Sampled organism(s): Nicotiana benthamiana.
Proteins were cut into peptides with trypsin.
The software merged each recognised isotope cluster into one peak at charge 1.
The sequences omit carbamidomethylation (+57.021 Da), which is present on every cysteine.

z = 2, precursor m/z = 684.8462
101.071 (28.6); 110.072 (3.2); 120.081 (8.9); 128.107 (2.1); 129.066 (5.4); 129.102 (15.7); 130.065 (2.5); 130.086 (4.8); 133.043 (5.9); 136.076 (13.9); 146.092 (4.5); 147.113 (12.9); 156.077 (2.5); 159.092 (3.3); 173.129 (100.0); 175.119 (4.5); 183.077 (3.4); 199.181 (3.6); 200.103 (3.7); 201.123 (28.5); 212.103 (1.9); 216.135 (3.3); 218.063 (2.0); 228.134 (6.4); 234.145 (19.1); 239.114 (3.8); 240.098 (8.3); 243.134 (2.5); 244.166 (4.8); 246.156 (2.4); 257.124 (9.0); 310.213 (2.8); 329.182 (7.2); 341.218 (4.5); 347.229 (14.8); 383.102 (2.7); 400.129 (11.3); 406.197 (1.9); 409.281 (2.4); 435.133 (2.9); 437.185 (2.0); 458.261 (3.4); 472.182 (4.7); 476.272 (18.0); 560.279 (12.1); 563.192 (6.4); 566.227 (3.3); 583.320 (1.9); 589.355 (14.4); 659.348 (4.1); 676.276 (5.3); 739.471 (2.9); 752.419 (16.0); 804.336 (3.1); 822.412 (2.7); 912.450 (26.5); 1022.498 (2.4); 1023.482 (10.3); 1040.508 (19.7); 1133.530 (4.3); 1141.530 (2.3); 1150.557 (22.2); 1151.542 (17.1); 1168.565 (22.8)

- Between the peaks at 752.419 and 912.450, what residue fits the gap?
  Here the gap is 160.031, a match for cysteine (C) with carbamidomethylation with its residue mass of 160.031.

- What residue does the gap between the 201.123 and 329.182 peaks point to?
  Between the peaks lies a gap of 128.059, matching glutamine (Q), for which the residue mass is 128.059.

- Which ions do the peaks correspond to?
  173.129: a2 | 101.071: immonium Q | 201.123: b2 | 912.450: y7 | 1168.565: y9 | 1150.557: y9-H2O | 1040.508: y8 | 234.145: y2 | 476.272: y4 | 1151.542: y9-NH3 | 752.419: y6 | 129.102: y1-H2O | 347.229: y3 | 589.355: y5 | 136.076: immonium Y | 147.113: y1 | 1023.482: y8-NH3 | 257.124: QQ internal | 329.182: b3 | 228.134: VQ internal | 133.043: immonium C(cam) | 130.086: y1-NH3 | 458.261: y4-H2O | 216.135: y2-H2O | 566.227: CYLE internal | 243.134: LE internal | 1022.498: y8-H2O | 437.185: CYL internal | 406.197: YLE internal

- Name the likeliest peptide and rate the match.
  TVQQCYLELSK, 99%

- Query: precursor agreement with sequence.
  The error is +1.7 ppm, given a calculated m/z of 684.8450.